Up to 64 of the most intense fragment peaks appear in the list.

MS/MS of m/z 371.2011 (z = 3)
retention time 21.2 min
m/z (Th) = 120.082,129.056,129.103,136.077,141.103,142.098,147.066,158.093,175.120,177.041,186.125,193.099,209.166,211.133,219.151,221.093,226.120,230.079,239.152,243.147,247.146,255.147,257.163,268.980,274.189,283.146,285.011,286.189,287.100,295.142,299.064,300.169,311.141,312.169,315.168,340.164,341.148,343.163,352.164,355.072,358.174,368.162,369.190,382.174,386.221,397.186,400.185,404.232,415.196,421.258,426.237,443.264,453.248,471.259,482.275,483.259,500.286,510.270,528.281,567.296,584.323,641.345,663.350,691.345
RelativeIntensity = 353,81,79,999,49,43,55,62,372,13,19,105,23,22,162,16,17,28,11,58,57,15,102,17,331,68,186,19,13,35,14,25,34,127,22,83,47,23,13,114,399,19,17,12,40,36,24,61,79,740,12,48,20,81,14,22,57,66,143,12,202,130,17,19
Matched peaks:
- 136.077: imm(Y)
- 421.258: y3
- 358.174: b4
- 175.120: y1
- 120.082: imm(F)
- 274.189: y2
- 584.323: y4
- 219.151: internal FV-CO
- 528.281: b6
- 641.345: y5
- 193.099: internal GY-CO
- 257.163: y2-NH3
- 340.164: b4-H2O
- 471.259: b5
- 283.146: internal YF-CO
- 510.270: b6-H2O
- 158.093: y1-NH3
- 404.232: y3-NH3
- 243.147: b3
- 500.286: a6
- 247.146: internal FV
- 443.264: a5
- 341.148: b4-NH3
- 311.141: internal YF
- 230.079: internal GGD
- 343.163: internal GGDL
- 211.133: y3++
- 453.248: b5-H2O
- 691.345: b7
- 368.162: internal GYF
- 186.125: b2
- 663.350: a7
- 226.120: b3-NH3
- 221.093: internal GY
- 567.296: y4-NH3
Best hit: KGGDLGYFVR
Reliability: very high
PTMs: none
Chemical formula: C51H78N14O14
Mass error: -0.6 ppm
Share of listed intensity explained: 80%
Bond coverage: 8 of 9
Protein: peptidylprolyl isomerase (surA, Q1PW67)
Location: 246-255
Precursor neutral mass: 1110.581 Da
Order not fixed by the main ion series: K1-G2

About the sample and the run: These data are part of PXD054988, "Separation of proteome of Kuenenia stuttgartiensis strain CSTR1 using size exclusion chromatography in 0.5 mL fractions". The biological material was derived from Candidatus Kuenenia stuttgartensis. Cleaved with trypsin. The peptide ions were fragmented by HCD; the mass spectrometer was Orbitrap Fusion.